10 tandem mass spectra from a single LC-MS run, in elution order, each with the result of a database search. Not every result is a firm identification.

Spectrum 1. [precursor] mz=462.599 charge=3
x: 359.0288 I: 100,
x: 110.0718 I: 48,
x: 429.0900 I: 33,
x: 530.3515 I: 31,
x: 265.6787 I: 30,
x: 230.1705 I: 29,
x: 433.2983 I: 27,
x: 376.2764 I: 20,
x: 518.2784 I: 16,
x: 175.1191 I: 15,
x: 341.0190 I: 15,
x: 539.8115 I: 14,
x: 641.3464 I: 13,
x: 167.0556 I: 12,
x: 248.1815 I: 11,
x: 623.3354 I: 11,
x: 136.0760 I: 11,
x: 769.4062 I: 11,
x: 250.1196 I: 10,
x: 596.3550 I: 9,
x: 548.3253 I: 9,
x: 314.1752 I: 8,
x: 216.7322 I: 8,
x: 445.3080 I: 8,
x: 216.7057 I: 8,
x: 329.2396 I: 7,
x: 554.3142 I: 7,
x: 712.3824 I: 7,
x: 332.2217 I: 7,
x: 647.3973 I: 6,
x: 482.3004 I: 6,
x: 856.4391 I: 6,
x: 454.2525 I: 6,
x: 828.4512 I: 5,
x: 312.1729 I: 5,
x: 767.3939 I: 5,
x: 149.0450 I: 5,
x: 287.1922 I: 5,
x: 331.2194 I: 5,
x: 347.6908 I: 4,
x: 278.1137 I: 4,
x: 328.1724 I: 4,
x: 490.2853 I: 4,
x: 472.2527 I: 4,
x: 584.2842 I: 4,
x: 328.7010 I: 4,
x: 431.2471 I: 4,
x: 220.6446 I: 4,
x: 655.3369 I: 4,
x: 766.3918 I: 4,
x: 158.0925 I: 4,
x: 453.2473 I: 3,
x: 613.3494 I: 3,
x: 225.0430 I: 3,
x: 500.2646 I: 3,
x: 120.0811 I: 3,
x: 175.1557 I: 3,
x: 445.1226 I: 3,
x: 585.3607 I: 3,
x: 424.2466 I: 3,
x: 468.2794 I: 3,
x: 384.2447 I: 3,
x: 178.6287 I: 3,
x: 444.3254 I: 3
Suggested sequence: (tmt)-GPP(ox)GSAGSPGK(tmt), more likely than not, 70%
Neutral mass: 1384.775 Da
Peak annotations: 376.2764 y1; 433.2983 y2; 530.3515 y3; 265.6787 y3 2+; 287.1922 b1; 384.2447 b2; 554.3142 b4; 641.3464 b5; 712.3824 b6; 769.4062 b7; 856.4391 b8; 328.7010 y5-H2O 2+; 623.3354 b5-H2O; 613.3494 a5; 230.1705 intact tag

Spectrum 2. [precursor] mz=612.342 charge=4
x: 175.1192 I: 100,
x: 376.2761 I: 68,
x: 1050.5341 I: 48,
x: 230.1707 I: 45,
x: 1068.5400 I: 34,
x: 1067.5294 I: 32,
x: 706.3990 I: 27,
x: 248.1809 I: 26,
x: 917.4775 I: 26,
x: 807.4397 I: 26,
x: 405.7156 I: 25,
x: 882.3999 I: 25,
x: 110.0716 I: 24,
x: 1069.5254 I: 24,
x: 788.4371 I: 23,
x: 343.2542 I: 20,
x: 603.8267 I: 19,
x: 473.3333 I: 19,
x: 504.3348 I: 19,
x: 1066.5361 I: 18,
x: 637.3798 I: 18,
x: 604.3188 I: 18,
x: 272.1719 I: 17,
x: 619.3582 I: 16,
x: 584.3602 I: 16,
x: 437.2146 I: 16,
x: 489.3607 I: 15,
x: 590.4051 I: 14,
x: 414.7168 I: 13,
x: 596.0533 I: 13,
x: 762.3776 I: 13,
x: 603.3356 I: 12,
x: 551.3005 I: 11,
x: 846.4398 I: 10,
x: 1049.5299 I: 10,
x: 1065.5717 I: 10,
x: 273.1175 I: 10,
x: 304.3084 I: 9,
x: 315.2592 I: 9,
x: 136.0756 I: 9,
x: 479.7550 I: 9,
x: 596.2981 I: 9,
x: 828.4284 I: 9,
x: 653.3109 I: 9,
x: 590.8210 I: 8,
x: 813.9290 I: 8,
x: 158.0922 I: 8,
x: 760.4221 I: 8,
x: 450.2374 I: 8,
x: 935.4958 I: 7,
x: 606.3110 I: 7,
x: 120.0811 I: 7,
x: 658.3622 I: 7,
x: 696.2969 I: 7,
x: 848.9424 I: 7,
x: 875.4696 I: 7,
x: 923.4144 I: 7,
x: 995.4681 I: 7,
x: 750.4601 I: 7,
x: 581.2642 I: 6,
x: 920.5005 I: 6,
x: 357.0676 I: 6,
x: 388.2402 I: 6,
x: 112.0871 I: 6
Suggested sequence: QGRPVVIC(cam)DK(tmt)EDTETIK(tmt), highly likely, 90%
Molecular formula: C99[13C]8H182N26[15N]2O34S | Calculated mass: 2445.3303 Da | Intensity explained: 19% | Backbone bonds with an ion: 6 of 16 | Taxon: Rattus norvegicus | Neutral mass: 2445.339 Da
Peak annotations: 376.2761 y1; 489.3607 y2; 590.4051 y3; 848.9424 y10 2+; 637.3798 b6; 750.4601 b7; 813.9290 b12 2+; 760.4221 y9-NH3 2+; 158.0922 a2; 112.0871 imm(R-NH3); 230.1707 intact tag

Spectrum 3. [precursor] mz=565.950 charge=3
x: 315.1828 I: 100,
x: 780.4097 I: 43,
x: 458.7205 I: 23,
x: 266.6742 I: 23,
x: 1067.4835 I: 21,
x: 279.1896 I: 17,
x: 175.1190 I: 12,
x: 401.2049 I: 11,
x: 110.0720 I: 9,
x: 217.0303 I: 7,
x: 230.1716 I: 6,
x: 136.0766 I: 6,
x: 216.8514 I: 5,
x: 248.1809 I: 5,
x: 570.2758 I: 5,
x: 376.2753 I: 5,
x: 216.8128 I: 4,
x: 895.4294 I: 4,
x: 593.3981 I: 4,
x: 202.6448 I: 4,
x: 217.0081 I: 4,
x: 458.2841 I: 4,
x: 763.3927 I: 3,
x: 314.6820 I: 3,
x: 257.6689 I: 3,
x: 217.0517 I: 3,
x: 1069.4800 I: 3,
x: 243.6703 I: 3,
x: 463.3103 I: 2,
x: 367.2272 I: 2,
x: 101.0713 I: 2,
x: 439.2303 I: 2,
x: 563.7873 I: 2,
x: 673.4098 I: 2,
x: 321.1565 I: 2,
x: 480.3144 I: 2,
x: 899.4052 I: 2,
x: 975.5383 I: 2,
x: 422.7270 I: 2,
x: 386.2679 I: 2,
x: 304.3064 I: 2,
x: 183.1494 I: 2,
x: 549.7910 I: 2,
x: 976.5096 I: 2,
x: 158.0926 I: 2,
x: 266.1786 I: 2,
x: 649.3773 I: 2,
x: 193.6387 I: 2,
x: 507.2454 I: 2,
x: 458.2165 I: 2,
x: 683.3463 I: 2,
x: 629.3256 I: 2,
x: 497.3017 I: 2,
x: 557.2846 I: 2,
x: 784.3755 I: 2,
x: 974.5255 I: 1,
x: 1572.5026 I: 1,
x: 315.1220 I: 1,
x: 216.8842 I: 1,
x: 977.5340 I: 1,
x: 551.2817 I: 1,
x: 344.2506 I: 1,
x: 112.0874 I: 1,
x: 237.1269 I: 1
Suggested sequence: (tmt)-RQN(deam)GDDPLMTYR, almost certain, 99%
Molecular formula: C68[13C]4H115N20[15N]O24S | Calculated mass: 1694.8249 Da | Intensity explained: 64% | Backbone bonds with an ion: 9 of 11 | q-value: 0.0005 | Neutral mass: 1694.828 Da
Peak annotations: 175.1190 y1; 439.2303 y3; 570.2758 y4; 683.3463 y5; 780.4097 y6; 895.4294 y7; 1067.4835 y9; 386.2679 b1; 193.6387 b1 2+; 257.6689 b2 2+; 315.1828 b3 2+; 401.2049 b5 2+; 458.7205 b6 2+; 507.2454 b7 2+; 563.7873 b8 2+; 158.0926 y1-NH3; 321.1565 y2-NH3; 497.3017 b2-NH3; 784.3755 b5-NH3; 899.4052 b6-NH3; 101.0713 imm(Q); 112.0874 imm(R-NH3); 136.0766 imm(Y); 230.1716 intact tag

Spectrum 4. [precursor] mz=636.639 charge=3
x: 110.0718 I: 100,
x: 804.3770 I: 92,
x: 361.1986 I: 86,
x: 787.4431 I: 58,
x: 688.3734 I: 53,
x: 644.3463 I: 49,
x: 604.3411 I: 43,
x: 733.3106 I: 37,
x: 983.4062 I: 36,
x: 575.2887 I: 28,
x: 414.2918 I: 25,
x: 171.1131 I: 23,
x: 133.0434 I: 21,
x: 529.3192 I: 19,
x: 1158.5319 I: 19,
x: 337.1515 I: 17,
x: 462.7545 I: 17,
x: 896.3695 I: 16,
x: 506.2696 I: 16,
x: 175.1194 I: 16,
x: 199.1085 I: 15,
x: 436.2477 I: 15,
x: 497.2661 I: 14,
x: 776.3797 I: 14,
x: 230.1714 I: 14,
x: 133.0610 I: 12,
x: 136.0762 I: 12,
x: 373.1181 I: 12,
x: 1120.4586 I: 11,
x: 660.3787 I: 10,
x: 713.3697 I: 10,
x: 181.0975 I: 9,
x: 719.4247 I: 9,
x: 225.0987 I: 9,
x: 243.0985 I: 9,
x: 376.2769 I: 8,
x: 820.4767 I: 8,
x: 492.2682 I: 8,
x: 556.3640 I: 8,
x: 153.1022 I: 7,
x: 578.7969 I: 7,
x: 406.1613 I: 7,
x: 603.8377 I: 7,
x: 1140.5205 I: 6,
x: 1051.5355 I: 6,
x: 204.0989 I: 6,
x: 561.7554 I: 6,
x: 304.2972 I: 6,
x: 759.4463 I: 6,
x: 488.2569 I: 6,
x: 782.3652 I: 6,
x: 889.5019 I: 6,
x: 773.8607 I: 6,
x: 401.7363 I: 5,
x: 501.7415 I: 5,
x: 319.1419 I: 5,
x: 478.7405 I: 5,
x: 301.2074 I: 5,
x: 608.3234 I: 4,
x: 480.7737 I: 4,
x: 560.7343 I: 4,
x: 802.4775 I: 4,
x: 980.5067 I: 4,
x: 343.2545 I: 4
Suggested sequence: (tmt)-EESIVHSYPC(cam)DWR via the M+1 peak, almost certain, 99%
Molecular formula: C81[13C]4H124N21[15N]O26S | Calculated mass: 1905.8882 Da | Intensity explained: 53% | Backbone bonds with an ion: 9 of 12 | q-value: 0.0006 | Taxon: Rattus norvegicus | Neutral mass: 1906.895 Da (M+1 peak)
Peak annotations: 175.1194 y1; 361.1986 y2; 733.3106 y5; 896.3695 y6; 983.4062 y7; 1120.4586 y8; 560.7343 y8 2+; 488.2569 b2; 575.2887 b3; 688.3734 b4; 787.4431 b5; 462.7545 b6 2+; 506.2696 b7 2+; 773.8607 b11 2+; 497.2661 b7-H2O 2+; 578.7969 b8-H2O 2+; 660.3787 a4; 759.4463 a5; 225.0987 int. HS; 373.1181 int. PC(cam)D; 110.0718 imm(H); 133.0434 imm(C(cam)); 136.0762 imm(Y); 230.1714 intact tag

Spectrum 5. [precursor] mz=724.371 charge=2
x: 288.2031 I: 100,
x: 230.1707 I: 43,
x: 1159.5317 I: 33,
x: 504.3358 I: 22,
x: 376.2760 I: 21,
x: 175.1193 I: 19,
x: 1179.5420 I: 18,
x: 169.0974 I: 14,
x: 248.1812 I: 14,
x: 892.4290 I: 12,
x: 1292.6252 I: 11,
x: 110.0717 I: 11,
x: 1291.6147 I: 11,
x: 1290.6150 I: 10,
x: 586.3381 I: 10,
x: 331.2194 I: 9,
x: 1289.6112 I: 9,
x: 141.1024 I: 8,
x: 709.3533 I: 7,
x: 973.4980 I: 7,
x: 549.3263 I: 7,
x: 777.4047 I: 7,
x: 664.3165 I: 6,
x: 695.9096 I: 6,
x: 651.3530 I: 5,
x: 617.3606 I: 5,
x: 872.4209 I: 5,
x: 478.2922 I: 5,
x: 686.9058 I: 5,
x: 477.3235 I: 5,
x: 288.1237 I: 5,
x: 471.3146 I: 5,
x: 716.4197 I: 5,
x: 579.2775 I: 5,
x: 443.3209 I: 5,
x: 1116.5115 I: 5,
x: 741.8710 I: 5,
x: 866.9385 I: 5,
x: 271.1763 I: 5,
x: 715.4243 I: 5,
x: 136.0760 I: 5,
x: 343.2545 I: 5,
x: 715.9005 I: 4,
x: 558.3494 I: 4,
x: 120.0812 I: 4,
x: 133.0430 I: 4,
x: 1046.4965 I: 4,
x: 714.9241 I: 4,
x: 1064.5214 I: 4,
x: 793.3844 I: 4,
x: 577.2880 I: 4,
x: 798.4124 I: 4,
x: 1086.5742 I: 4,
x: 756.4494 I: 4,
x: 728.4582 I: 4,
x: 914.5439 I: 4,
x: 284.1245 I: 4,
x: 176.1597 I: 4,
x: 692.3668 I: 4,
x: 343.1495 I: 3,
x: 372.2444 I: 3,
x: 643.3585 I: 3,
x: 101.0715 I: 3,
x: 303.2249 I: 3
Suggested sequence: (tmt)-TFAC(cam)YTADIR via the M+1 peak, almost certain, 99%
Molecular formula: C61[13C]4H100N15[15N]O19S | Calculated mass: 1445.7176 Da | Intensity explained: 43% | Backbone bonds with an ion: 7 of 9 | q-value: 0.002 | Taxon: Rattus norvegicus | Neutral mass: 1446.727 Da (M+1 peak)
Peak annotations: 175.1193 y1; 288.2031 y2; 1116.5115 y9; 331.2194 b1; 478.2922 b2; 549.3263 b3; 709.3533 b4; 872.4209 b5; 1159.5317 b8; 271.1763 y2-NH3; 303.2249 a1; 120.0812 imm(F); 133.0430 imm(C(cam)); 136.0760 imm(Y); 230.1707 intact tag

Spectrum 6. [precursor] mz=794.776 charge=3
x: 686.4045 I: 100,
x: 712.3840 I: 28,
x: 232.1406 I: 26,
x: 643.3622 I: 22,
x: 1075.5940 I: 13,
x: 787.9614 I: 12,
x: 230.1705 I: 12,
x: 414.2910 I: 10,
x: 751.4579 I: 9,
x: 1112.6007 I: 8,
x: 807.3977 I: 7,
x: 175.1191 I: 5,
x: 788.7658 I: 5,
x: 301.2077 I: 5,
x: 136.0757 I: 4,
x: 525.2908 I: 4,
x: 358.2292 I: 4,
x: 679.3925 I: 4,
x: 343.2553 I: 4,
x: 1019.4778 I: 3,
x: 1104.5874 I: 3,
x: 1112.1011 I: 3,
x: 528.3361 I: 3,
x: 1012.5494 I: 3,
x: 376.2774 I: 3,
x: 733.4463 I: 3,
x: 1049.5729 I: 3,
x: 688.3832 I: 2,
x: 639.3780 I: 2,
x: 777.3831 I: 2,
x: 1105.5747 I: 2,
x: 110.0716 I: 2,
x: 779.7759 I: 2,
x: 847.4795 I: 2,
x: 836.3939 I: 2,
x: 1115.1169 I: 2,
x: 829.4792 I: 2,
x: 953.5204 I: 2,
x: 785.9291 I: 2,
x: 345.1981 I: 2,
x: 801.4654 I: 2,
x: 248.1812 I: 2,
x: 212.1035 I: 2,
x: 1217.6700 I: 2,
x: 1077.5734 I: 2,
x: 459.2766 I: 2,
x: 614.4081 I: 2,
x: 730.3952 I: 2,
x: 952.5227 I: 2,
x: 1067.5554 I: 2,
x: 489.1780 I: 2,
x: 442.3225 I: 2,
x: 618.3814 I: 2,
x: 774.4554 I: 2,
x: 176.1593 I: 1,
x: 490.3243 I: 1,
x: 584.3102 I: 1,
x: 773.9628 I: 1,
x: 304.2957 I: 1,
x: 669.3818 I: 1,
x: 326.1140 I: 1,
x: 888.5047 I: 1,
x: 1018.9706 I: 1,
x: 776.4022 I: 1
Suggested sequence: (tmt)-QTTQISSELK(tmt)PYVTDGR via the M+1 peak, almost certain, 99%
Molecular formula: C98[13C]8H175N25[15N]2O34 | Calculated mass: 2380.3004 Da | Intensity explained: 30% | Backbone bonds with an ion: 10 of 16 | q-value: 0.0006 | Taxon: Rattus norvegicus | Neutral mass: 2381.306 Da (M+1 peak)
Peak annotations: 175.1191 y1; 232.1406 y2; 807.3977 y7; 639.3780 y9 2+; 847.4795 y13 2+; 1012.5494 y16 2+; 358.2292 b1; 459.2766 b2; 688.3832 b4; 801.4654 b5; 888.5047 b6; 1104.5874 b8; 1217.6700 b9; 787.9614 b10 2+; 1075.5940 b15 2+; 953.5204 y15-NH3 2+; 788.7658 p-NH3 3+; 618.3814 int. K(tmt)PY; 136.0757 imm(Y); 230.1705 intact tag

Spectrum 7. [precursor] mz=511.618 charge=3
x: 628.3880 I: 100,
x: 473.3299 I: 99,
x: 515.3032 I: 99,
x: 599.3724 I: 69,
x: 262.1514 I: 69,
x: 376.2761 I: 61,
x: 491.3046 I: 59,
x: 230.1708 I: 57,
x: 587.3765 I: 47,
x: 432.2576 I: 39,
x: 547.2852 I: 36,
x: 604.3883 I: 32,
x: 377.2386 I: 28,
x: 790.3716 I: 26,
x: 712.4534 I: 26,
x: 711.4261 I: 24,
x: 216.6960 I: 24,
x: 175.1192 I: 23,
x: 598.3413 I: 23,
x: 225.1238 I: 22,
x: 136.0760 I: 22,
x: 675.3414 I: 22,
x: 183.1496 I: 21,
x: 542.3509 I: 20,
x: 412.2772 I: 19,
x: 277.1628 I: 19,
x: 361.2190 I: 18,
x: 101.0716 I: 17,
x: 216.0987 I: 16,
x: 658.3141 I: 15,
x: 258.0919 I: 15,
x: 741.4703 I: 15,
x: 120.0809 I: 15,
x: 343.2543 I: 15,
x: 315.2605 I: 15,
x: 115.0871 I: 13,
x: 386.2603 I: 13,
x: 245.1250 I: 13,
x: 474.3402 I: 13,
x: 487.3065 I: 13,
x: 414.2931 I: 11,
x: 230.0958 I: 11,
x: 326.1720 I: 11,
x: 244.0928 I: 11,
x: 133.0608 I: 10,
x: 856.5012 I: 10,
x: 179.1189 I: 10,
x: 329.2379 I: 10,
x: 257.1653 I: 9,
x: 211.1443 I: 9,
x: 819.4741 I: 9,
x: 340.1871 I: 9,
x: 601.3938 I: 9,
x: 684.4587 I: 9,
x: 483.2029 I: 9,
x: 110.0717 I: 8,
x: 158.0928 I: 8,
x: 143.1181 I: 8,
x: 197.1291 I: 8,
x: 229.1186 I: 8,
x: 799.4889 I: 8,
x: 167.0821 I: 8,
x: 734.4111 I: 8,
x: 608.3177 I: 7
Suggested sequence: (tmt)-VGELLDQDAVSR via the M+2 peak, almost certain, 99%
Molecular formula: C62[13C]4H112N17[15N]O23 | Calculated mass: 1529.8252 Da | Intensity explained: 40% | Backbone bonds with an ion: 11 of 11 | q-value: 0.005 | Taxon: Rattus norvegicus | Neutral mass: 1531.832 Da (M+2 peak)
Peak annotations: 175.1192 y1; 262.1514 y2; 361.2190 y3; 432.2576 y4; 547.2852 y5; 675.3414 y6; 790.3716 y7; 329.2379 b1; 386.2603 b2; 515.3032 b3; 628.3880 b4; 741.4703 b5; 856.5012 b6; 158.0928 y1-NH3; 245.1250 y2-NH3; 658.3141 y6-NH3; 487.3065 a3; 101.0716 imm(Q); 230.1708 intact tag

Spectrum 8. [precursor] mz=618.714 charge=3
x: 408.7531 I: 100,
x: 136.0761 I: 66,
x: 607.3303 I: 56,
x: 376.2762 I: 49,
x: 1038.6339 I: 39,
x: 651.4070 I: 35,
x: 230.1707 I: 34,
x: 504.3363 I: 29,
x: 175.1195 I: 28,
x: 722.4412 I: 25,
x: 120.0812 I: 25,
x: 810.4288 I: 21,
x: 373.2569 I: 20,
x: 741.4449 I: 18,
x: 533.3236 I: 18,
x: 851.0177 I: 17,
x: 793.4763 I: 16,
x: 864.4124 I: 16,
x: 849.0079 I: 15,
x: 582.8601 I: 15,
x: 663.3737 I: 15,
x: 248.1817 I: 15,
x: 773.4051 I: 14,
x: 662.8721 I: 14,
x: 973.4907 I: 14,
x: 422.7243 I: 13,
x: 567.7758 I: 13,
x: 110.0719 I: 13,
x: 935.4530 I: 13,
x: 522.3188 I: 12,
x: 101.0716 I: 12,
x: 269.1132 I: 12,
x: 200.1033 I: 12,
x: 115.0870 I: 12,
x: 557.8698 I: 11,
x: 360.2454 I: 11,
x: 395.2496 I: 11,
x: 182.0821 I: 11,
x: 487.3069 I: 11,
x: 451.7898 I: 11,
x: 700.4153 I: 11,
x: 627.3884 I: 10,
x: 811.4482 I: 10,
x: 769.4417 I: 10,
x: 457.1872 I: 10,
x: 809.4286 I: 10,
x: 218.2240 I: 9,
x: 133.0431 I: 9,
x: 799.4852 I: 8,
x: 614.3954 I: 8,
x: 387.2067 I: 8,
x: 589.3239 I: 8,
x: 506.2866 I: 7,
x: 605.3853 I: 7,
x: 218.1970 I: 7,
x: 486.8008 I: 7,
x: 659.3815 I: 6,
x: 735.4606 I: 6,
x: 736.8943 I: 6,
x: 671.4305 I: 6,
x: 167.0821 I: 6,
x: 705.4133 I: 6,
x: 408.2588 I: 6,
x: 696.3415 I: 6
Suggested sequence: (tmt)-NK(tmt)N(deam)GVAPIIDVVR, highly likely, 95%
Molecular formula: C77[13C]8H146N20[15N]2O23 | Calculated mass: 1853.1140 Da | Intensity explained: 25% | Backbone bonds with an ion: 6 of 12 | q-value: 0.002 | Neutral mass: 1853.120 Da
Peak annotations: 175.1195 y1; 373.2569 y3; 1038.6339 y10; 408.7531 b3 2+; 486.8008 b5 2+; 522.3188 b6 2+; 627.3884 b8 2+; 741.4449 b10 2+; 230.1707 intact tag

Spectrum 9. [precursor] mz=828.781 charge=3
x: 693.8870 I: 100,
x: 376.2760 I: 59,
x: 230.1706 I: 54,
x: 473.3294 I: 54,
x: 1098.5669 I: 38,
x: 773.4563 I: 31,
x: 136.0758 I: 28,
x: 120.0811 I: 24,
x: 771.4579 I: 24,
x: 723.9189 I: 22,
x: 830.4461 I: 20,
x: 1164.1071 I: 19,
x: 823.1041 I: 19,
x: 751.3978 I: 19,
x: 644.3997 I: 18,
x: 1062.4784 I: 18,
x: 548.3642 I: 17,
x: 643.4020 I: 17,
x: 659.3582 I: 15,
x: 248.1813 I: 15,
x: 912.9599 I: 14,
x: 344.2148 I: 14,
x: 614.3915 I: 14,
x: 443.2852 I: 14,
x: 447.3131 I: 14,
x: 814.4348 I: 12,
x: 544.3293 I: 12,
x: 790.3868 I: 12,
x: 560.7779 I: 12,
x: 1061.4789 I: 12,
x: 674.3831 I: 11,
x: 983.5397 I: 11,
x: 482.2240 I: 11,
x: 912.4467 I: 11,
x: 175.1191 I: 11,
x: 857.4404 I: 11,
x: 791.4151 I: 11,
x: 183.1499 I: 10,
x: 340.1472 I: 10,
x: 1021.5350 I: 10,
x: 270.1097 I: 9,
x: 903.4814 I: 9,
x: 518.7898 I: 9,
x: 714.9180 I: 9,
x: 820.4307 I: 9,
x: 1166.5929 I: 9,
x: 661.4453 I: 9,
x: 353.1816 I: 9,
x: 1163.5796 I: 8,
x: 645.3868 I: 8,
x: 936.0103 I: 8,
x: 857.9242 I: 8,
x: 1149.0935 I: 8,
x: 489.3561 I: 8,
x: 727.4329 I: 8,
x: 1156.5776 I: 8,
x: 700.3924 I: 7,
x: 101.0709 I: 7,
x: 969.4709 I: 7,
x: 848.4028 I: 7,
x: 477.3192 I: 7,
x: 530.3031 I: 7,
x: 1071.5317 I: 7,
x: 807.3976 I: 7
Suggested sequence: no peptide assigned
Neutral mass: 2483.321 Da

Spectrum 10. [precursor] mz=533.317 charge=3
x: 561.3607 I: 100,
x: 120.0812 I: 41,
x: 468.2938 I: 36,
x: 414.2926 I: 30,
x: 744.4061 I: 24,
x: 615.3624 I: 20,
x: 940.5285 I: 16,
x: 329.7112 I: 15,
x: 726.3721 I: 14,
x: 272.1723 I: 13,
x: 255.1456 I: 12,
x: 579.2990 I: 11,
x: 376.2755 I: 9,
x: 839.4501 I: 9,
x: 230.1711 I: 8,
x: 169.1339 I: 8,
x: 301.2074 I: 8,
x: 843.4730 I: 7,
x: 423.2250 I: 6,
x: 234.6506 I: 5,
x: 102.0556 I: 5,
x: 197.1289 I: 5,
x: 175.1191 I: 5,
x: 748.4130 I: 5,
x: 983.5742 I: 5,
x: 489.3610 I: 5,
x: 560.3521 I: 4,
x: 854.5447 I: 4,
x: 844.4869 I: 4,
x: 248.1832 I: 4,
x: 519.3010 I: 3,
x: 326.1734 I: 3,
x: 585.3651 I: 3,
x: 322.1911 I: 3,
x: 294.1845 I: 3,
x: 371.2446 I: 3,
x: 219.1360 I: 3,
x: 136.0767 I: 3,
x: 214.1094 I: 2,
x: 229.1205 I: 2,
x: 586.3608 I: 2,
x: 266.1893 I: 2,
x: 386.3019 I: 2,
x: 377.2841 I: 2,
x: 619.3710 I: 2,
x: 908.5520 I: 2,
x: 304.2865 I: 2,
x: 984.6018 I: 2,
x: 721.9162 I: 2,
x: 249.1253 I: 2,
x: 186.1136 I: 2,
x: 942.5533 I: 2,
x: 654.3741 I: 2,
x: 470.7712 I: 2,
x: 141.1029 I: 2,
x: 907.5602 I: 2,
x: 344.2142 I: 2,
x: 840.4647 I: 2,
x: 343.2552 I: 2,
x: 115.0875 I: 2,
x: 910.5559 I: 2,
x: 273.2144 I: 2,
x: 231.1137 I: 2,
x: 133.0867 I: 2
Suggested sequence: (tmt)-ALFPPVEFPVPR, almost certain, 99%
Molecular formula: C76[13C]4H121N16[15N]O17 | Calculated mass: 1596.9231 Da | Intensity explained: 72% | Backbone bonds with an ion: 11 of 11 | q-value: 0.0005 | Taxon: Rattus norvegicus | Neutral mass: 1596.929 Da
Peak annotations: 175.1191 y1; 272.1723 y2; 371.2446 y3; 468.2938 y4; 234.6506 y4 2+; 615.3624 y5; 744.4061 y6; 843.4730 y7; 940.5285 y8; 470.7712 y8 2+; 301.2074 b1; 414.2926 b2; 561.3607 b3; 983.5742 b7; 255.1456 y2-NH3; 273.2144 a1; 169.1339 int. PV-CO; 197.1289 int. PV; 229.1205 int. VE; 294.1845 int. PPV; 326.1734 int. PVE; 423.2250 int. PPVE; 102.0556 imm(E); 120.0812 imm(F); 230.1711 intact tag

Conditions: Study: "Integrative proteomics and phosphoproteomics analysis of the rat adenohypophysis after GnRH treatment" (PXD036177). The origin of the sample is Rattus norvegicus. Proteolytic enzyme: trypsin. The instrument was Q Exactive HF, and the fragmentation method was HCD.